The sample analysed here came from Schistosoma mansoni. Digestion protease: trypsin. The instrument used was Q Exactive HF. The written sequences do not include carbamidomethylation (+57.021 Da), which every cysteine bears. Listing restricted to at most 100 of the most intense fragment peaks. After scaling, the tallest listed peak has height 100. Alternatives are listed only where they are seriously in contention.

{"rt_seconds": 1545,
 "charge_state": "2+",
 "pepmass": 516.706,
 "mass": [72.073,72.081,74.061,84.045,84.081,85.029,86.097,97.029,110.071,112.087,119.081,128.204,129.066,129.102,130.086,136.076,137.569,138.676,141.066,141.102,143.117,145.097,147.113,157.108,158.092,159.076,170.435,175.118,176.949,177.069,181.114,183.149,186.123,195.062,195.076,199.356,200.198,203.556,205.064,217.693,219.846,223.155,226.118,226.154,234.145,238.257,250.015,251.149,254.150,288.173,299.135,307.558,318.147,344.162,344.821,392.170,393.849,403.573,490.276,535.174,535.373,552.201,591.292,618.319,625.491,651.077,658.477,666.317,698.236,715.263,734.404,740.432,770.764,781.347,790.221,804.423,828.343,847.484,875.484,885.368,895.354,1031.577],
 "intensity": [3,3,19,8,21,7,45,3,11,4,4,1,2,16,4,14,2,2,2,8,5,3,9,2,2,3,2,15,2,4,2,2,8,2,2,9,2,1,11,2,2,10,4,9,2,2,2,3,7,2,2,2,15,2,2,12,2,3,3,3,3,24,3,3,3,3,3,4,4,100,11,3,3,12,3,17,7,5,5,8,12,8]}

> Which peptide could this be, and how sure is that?
* M(ox)GIYCGCR (99%)

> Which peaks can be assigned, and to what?
y5 at 715.263; immonium L/I at 86.097; y4 at 552.201; y1 at 175.118; b3 at 318.147; immonium Y at 136.076; y3 at 392.170; b2 at 205.064; y7 at 885.368; b3-CH4SO at 254.150; y6 at 828.343; immonium R-NH3 at 112.087; y5-NH3 at 698.236; a2 at 177.069; y4-NH3 at 535.174; b2-CH4SO at 141.066; y1-NH3 at 158.092; y1-H2O at 157.108

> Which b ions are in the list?
b2 and b3.

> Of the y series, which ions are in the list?
y1, y3, y4, y5, y6 and y7.

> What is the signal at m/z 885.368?
m/z 885.368 is y7: the last 7 residues (GIYCGCR), charge 1+.